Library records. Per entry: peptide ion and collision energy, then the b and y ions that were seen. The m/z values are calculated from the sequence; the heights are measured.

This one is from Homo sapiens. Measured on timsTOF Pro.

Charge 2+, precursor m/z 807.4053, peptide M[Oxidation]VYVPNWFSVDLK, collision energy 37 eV
```text
* 247.111	244 b2
* 260.197	136 y2
* 375.224	27 y3
* 410.174	999 b3
* 474.292	166 y4
* 509.243	608 b4
* 561.324	71 y5
* 708.393	195 y6
* 894.472	60 y7
* 1008.515	33 y8
* 1053.486	30 b8
* 1105.568	657 y9
* 1204.636	242 y10
* 1367.699	27 y11
```

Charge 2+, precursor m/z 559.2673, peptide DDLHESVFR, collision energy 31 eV
```text
* 322.187	398 y2
* 421.256	475 y3
* 481.204	559 b4
* 508.288	873 y4
* 610.247	405 b5
* 637.330	978 y5
* 697.279	650 b6
* 774.389	999 y6
* 796.347	182 b7
* 887.473	517 y7
```

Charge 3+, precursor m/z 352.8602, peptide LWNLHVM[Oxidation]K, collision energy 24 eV
```text
* 265.641	999 y4^2+
* 294.148	964 y2
* 393.217	413 y3
* 414.214	827 b3
* 530.276	982 y4
* 643.360	431 y5
* 757.403	517 y6
```

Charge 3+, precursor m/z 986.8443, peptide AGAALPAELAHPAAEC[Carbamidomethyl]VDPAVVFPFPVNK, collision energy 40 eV
```text
* 271.140	522 b4
* 360.224	265 y3
* 384.224	999 b5
* 457.277	257 y4
* 481.277	46 b6
* 552.314	211 b7
* 559.324	46 y10^2+
* 585.817	228 b13^2+
* 604.345	228 y5
* 607.850	410 y11^2+
* 621.336	199 b14^2+
* 665.364	381 y12^2+
* 681.357	270 b8
* 685.857	228 b15^2+
* 701.398	245 y6
* 765.872	153 b16^2+
* 794.441	120 b9
* 794.913	294 y14^2+
* 815.406	153 b17^2+
* 848.466	261 y7
* 859.435	203 y15^2+
* 865.478	261 b10
* 872.920	336 b18^2+
* 921.446	282 b19^2+
* 947.535	444 y8
* 956.965	162 b20^2+
* 1002.537	332 b11
* 1006.499	340 b21^2+
* 1046.603	315 y9
* 1047.527	174 y19^2+
* 1056.033	203 b22^2+
* 1170.627	100 b13
* 1214.693	203 y11
* 1288.154	294 y24^2+
* 1329.720	153 y12
* 1344.696	240 y25^2+
* 1370.706	41 b15
* 1428.789	41 y13
```

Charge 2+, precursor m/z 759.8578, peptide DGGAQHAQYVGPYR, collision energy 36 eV
```text
* 301.114	330 b4
* 435.235	338 y3
* 492.257	193 y4
* 566.232	193 b6
* 591.325	379 y5
* 637.269	999 b7
* 765.327	185 b8
* 928.391	306 b9
* 953.484	234 y8
* 1027.459	201 b10
* 1084.481	362 b11
* 1090.543	427 y9
* 1218.601	210 y10
* 1344.597	548 b13
```

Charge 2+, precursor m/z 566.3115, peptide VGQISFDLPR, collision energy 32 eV
```text
* 272.172	453 y2
* 285.156	553 b3
* 385.256	706 y3
* 485.272	386 b5
* 500.283	573 y4
* 632.340	73 b6
* 647.351	193 y5
* 734.383	999 y6
* 847.467	413 y7
* 1032.547	233 y9
```

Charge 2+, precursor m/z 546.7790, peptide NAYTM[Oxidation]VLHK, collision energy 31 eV
```text
* 284.172	999 y2
* 349.151	801 b3
* 397.256	254 y3
* 450.198	206 b4
* 496.324	468 y4
* 597.234	270 b5
* 643.360	436 y5
* 744.407	872 y6
* 809.386	222 b7
* 907.471	230 y7
* 978.508	174 y8
```

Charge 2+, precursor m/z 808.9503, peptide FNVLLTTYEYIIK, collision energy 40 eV
```text
* 260.197	356 y2
* 262.119	898 b2
* 361.187	999 b3
* 373.281	293 y3
* 474.271	451 b4
* 536.344	254 y4
* 587.355	209 b5
* 665.387	237 y5
* 688.403	73 b6
* 789.451	231 b7
* 828.450	384 y6
* 929.498	147 y7
* 1030.546	542 y8
* 1143.630	282 y9
* 1256.714	271 y10
* 1355.782	215 y11
```

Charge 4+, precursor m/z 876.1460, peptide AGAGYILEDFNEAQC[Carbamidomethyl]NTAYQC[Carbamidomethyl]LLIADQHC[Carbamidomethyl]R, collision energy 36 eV
```text
* 257.124	655 b4
* 335.150	250 y2
* 420.188	922 b5
* 450.211	853 y7^2+
* 472.209	336 y3
* 506.753	525 y8^2+
* 533.272	732 b6
* 600.267	508 y4
* 643.311	474 y10^2+
* 646.356	465 b7
* 707.340	689 y11^2+
* 715.294	103 y5
* 775.398	422 b8
* 786.331	775 y6
* 788.872	818 y12^2+
* 824.390	655 y13^2+
* 874.914	388 y14^2+
* 890.425	595 b9
* 899.415	620 y7
* 931.935	663 y15^2+
* 1011.951	620 y16^2+
* 1012.499	379 y8
* 1037.494	595 b10
* 1075.980	121 y17^2+
* 1111.499	999 y18^2+
* 1125.583	379 y9
* 1151.537	577 b11
* 1176.020	560 y19^2+
* 1280.579	353 b12
* 1285.614	207 y10
* 1351.616	319 b13
* 1364.089	86 y22^2+
* 1647.773	95 y13
```

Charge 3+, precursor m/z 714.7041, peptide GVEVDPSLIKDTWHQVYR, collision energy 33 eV
```text
* 286.140	999 b3
* 338.182	189 y2
* 385.208	330 b4
* 437.251	425 y3
* 495.251	433 y7^2+
* 500.235	645 b5
* 565.309	503 y4
* 616.812	590 y9^2+
* 673.354	511 y10^2+
* 702.368	354 y5
* 729.896	79 y11^2+
* 773.412	858 y12^2+
* 789.402	315 b14^2+
* 821.939	708 y13^2+
* 879.452	94 y14^2+
* 888.448	275 y6
* 928.986	684 y15^2+
* 984.497	409 b17^2+
* 989.495	464 y7
* 993.508	716 y16^2+
* 1104.522	543 y8
* 1232.617	307 y9
* 1345.701	157 y10
* 1545.817	87 y12
```

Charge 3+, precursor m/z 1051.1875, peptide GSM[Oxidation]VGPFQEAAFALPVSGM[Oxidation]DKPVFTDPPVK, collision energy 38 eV
```text
* 292.096	846 b3
* 343.234	288 y3
* 391.165	432 b4
* 402.219	432 y7^2+
* 440.287	999 y4
* 448.186	540 b5
* 692.307	504 b7
* 820.366	333 b8
* 865.445	90 y16^2+
* 949.408	198 b9
* 999.551	378 y9
* 1020.445	90 b10
* 1031.040	711 y19^2+
* 1091.483	387 b11
* 1102.077	252 y21^2+
* 1230.628	459 y23^2+
* 1309.588	351 b13
* 1352.688	225 y25^2+
* 1356.638	405 b26^2+
* 1381.199	261 y26^2+
* 1430.733	243 y27^2+
```

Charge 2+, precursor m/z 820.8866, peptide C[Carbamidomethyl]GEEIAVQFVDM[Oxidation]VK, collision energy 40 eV
```text
* 218.059	689 b2
* 347.102	909 b3
* 393.217	599 y3
* 476.145	649 b4
* 508.244	609 y4
* 589.229	609 b5
* 607.312	500 y5
* 660.266	549 b6
* 754.380	480 y6
* 759.334	999 b7
* 882.439	949 y7
* 887.393	619 b8
* 981.507	609 y8
* 1052.545	609 y9
* 1133.530	859 b10
* 1165.629	410 y10
* 1294.671	549 y11
```